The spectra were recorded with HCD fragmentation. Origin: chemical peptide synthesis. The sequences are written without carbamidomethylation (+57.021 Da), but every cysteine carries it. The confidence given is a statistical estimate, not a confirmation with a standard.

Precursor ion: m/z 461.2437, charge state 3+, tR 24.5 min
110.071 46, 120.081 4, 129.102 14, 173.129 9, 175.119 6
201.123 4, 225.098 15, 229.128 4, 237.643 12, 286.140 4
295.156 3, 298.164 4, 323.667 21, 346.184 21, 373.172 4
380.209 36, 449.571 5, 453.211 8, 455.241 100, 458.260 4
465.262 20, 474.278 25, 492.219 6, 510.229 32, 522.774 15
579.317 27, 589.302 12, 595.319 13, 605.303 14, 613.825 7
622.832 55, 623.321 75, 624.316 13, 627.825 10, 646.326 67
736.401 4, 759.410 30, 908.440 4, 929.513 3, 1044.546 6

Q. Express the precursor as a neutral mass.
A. A neutral mass of 1380.709 Da follows from (m/z − 1.00728) × 3.

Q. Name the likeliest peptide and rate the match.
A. HSIDGILGDKGNR (very strong)

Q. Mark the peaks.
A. y1 175.119, y3 346.184, y4 474.278, y4^2 237.643, y5 589.302, y5^2 295.156, y6 646.326, y6^2 323.667, y7 759.410, y7^2 380.209, y9 929.513, y9^2 465.262, y10 1044.546, y10^2 522.774, y11^2 579.317, y12^2 622.832, b2 225.098, b4 453.211, b5 510.229, b6 623.321, b7 736.401, b9 908.440, y4-17^2 229.128, y12-18^2 613.825, b5-18 492.219, b6-18 605.303, a6 595.319, p-18^3 455.241, internal SI-28 173.129, internal SI 201.123, internal IDG 286.140, internal SIDG 373.172, imm(H) 110.071

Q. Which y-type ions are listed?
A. y1, y3, y4, y5, y6, y7, y9, y10, y11 and y12.

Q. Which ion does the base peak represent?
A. The ion p-18^3 accounts for m/z 455.241: the whole peptide after loss of water.

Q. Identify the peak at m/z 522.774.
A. The m/z 522.774 peak is y10^2, meaning the last 10 residues (DGILGDKGNR), charge 2+.

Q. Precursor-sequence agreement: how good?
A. Expected m/z 461.2443; deviation -1.2 ppm.